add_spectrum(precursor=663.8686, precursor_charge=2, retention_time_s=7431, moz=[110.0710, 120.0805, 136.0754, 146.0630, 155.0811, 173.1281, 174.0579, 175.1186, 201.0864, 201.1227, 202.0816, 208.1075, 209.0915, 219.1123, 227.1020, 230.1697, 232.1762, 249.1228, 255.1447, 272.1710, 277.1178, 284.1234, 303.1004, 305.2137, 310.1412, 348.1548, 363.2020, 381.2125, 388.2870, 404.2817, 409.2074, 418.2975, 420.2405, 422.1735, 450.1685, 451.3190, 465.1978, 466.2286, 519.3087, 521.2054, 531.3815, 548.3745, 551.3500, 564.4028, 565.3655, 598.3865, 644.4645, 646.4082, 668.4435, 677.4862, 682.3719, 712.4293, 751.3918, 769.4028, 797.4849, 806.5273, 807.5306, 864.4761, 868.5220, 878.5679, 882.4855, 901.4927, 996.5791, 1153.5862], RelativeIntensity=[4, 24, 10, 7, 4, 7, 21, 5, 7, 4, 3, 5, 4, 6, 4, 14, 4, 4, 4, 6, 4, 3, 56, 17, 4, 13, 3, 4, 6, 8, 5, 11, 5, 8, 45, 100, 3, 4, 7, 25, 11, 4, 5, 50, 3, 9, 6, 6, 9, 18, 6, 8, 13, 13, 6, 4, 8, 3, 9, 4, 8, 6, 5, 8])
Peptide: (ac)-MEFAELIK(tmtpro)
Reliability: high
Monoisotopic mass: 1325.7226 Da; Bonds covered: 7 of 7; Protein: Myotubularin-related protein 9 (Mtmr9, Q9Z2D0); Protein's organism: Mus musculus; Order not shown by the fragments: none
Fragment matches: y(1) 451.3190; b(2) 303.1004; y(2) 564.4028; b(3) 450.1685; b(4) 521.2054; imm F 120.0805; b(1) 174.0579; y(3) 677.4862; cleaved tag 305.2137; internal EFA 348.1548; a(3) 422.1735; a(1) 146.0630; internal AE 201.0864; internal FA 219.1123; internal EF-CO 249.1228; y(4) 806.5273; internal EF 277.1178
Likely co-fragmented peptide: (tmtpro)-DVYSILQAEGILLPR/3 at m/z 664.39, with y(1) 175.1186; y(2) 272.1710; b(2) 519.3087; y(6) 668.4435; b(3) 682.3719; b(4) 769.4028; y(7) 797.4849; y(8) 868.5220; b(5) 882.4855; y(9) 996.5791

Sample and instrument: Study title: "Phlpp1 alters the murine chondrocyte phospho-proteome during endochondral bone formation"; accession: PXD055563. Sample from Mus musculus. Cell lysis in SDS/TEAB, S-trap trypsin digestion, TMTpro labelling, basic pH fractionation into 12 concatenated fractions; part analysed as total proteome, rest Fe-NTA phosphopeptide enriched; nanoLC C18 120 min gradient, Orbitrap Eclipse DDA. Enzymatic digestion was performed using trypsin.